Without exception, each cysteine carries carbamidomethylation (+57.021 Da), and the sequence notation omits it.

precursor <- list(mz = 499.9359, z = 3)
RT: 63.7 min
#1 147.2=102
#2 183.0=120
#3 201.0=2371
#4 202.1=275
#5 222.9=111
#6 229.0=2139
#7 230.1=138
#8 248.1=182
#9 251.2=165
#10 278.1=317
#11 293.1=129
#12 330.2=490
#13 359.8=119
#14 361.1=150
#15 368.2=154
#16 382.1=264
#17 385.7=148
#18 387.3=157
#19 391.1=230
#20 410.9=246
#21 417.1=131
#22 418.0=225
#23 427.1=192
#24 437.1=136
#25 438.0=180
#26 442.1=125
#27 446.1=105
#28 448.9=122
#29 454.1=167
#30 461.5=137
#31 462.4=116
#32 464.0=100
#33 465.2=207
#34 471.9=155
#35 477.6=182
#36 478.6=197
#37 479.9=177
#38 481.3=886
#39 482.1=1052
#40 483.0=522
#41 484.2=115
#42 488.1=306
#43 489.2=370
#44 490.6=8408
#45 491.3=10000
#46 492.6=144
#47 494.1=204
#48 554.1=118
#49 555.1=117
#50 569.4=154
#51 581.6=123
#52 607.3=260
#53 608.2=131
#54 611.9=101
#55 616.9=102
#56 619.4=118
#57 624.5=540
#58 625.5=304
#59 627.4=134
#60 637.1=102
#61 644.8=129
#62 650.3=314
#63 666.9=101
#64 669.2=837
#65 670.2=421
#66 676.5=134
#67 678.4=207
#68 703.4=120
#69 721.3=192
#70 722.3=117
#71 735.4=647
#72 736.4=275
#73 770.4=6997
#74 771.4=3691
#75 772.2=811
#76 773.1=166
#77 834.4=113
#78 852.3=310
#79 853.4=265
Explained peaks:
y5	607.3
y6	678.4
y7	735.4
y12++	624.5
b6	650.3
b7++	382.1
b8++	410.9
y5 M+1	608.2
y7 M+1	736.4
Interpretation: SYSPSQIGAFVLTK (fairly confident)
PTMs: none
Formula: C69H108N16O21
Calculated monoisotopic mass: 1496.7875 Da
Error: -1.1 ppm
Explained intensity: 6%
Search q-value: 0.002
Measured neutral mass: 1496.786 Da

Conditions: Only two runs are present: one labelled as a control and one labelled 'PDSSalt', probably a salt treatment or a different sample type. The enzyme used for digestion was trypsin. Fragmentation was done with CID. Fragment m/z values are accurate only to about 0.5.